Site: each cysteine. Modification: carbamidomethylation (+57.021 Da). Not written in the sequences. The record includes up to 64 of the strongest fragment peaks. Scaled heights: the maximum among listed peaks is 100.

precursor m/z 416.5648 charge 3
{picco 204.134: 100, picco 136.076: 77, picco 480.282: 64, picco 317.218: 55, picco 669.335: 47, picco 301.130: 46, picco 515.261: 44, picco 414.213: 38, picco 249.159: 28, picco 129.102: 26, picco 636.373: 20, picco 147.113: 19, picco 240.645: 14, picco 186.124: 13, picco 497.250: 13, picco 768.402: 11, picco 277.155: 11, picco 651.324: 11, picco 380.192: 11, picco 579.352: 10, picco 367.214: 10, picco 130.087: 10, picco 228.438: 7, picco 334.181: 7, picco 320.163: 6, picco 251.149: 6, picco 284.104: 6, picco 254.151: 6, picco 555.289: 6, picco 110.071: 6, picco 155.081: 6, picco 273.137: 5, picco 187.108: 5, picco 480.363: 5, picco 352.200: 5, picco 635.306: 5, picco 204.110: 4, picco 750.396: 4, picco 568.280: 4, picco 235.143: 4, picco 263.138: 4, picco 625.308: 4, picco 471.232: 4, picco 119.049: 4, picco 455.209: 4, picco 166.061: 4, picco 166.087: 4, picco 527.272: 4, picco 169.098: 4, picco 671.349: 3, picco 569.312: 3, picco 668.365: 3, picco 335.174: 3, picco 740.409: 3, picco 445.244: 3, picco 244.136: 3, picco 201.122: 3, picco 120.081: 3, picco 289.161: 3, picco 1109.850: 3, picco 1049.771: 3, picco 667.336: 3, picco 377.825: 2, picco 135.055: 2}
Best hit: YHLTPGVYIGK 99%
Mass error: +1.3 ppm
Bonds covered: 9 of 10
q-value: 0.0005
Precursor neutral mass: 1246.673 Da
Residues the ladder does not order: Y1-H2
Assigned peaks:
110.071	imm(H)
129.102	y1-H2O
130.087	y1-NH3
136.076	imm(Y)
147.113	y1
155.081	internal PG
186.124	y2-H2O
187.108	y2-NH3
204.134	y2
235.143	internal VY-CO
240.645	y4(2+)
249.159	internal YI-CO
251.149	internal HL
254.151	internal PGV
263.138	internal VY
273.137	a2
277.155	internal YI
301.130	b2
317.218	y3
320.163	internal GVY
335.174	b6(2+)
352.200	internal HLT
367.214	y7(2+)
414.213	b3
480.282	y4
497.250	b4-H2O
515.261	b4
579.352	y5
636.373	y6
651.324	b6-H2O
669.335	b6
740.409	a7
750.396	b7-H2O
768.402	b7

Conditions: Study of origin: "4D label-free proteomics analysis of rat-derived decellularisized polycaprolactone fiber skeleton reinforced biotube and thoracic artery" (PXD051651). organism=Rattus norvegicus. Sample conditions: material: decellularized polycaprolactone fiber reinforced biotube. The digest was prepared with trypsin. Mass spectrometer Orbitrap Fusion, fragmentation HCD.